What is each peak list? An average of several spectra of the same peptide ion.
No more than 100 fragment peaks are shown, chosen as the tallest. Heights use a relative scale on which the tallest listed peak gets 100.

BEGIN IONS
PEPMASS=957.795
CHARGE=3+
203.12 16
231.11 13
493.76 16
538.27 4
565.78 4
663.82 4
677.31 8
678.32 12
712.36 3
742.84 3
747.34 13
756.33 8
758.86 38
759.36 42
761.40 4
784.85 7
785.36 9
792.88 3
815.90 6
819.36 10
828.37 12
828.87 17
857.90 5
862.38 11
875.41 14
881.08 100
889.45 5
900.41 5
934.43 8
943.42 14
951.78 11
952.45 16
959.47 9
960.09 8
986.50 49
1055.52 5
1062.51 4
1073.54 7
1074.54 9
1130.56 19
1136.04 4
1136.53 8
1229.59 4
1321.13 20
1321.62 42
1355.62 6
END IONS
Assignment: VMPSWFDIHELPMSAGSPQDETGVLK, probability 90%
Mods: none
Elemental formula: C128H195N31O40S2
Labelled peaks:
a2: 203.12
b2: 231.11
y9 2+: 493.76
y11 2+: 565.78
b11 2+: 678.32
y15 2+: 758.86
y15 2+ M+1: 759.36
y7: 761.40
b15-H2O 2+: 862.38
y24 3+: 881.08
y8: 889.45
b17-H2O 2+: 934.43
b17 2+: 943.42
precursor-H2O 3+: 951.78
y9: 986.50
y10-H2O: 1055.52
y20 2+: 1062.51
y10: 1073.54
y10 M+1: 1074.54
y11: 1130.56
y21 2+: 1136.04
y21 2+ M+1: 1136.53
y24 2+: 1321.13
y24 2+ M+1: 1321.62
b11: 1355.62

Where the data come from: The sample was sourced from Zea mays. Acquired with CID fragmentation.